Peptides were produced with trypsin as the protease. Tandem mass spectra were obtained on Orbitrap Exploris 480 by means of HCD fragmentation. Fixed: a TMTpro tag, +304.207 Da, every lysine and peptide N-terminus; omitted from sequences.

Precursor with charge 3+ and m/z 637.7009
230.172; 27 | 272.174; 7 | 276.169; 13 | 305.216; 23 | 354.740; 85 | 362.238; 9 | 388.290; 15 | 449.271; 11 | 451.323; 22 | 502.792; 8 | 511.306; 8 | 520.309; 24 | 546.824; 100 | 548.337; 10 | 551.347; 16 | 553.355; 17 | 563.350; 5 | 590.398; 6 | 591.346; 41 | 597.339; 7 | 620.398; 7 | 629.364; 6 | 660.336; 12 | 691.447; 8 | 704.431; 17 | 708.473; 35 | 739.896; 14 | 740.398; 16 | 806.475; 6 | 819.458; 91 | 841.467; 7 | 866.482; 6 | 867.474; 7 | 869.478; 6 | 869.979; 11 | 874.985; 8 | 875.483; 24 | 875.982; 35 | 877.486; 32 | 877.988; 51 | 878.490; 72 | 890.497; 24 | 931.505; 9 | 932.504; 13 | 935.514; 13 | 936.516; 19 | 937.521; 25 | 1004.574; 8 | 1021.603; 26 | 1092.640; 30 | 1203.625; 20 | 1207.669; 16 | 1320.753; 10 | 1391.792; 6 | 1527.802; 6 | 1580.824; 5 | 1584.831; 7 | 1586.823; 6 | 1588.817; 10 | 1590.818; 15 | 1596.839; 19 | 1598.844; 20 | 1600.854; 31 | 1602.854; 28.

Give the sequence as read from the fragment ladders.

A neutral mass of 1910.081 Da follows from the precursor at m/z 637.7009 with charge 3+.

The y-ion series, read from the C-terminus, with a start of 19.018 (water plus a proton):
y1 451.323: +432.305 = K(+304.21)
y3 708.473: +257.150 = a gap that fits R + T (order open)
y? 1021.603: +313.130 = a gap of unknown composition
y? 1092.640: +71.037 = A
y? 1207.669: +115.029 = D
y? 1320.753: +113.084 = L/I
y? 1391.792: +71.039 = A
Subtract the last y ion from the whole peptide (MH+): 519.30 = a gap that fits N + T, or Q + S, after taking off the terminal +304.21 (order open)

The b series is read from the N-terminus and starts from a proton (1.007):
b1 362.238: +361.231 = G with the terminal +304.21
b2 449.271: +87.033 = S
b3 520.309: +71.038 = A
b4 591.346: +71.037 = A
b5 704.431: +113.085 = L/I
b6 819.458: +115.027 = D
b7 890.497: +71.039 = A
b? 1203.625: +313.128 = a gap of unknown composition
Subtract the last b ion from the whole peptide (MH+, less water): 689.45 = a gap of unknown composition

From these steps alone: GSAALDA[313.128 Da][257.150 Da]K. Read L as L or I.

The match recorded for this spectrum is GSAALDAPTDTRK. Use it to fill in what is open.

PTD accounts for the 313.128 gap (calc. 313.127).
TR accounts for the 257.150 gap (calc. 257.149).
Total: 1910.072 Da calculated, 1910.081 Da from the precursor.

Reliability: 0.99
Labelled peaks: 305.216 whole tag, 354.740 y3(2+), 362.238 b1, 449.271 b2, 451.323 y1, 502.792 y6-17(2+), 511.306 y6(2+), 520.309 b3, 546.824 y7(2+), 563.350 a4, 590.398 y2-17, 591.346 b4, 691.447 y3-17, 704.431 b5, 708.473 y3, 806.475 y4-17, 819.458 b6, 890.497 b7, 1004.574 y6-17, 1021.603 y6, 1092.640 y7, 1203.625 b10, 1207.669 y8, 1320.753 y9, 1391.792 y10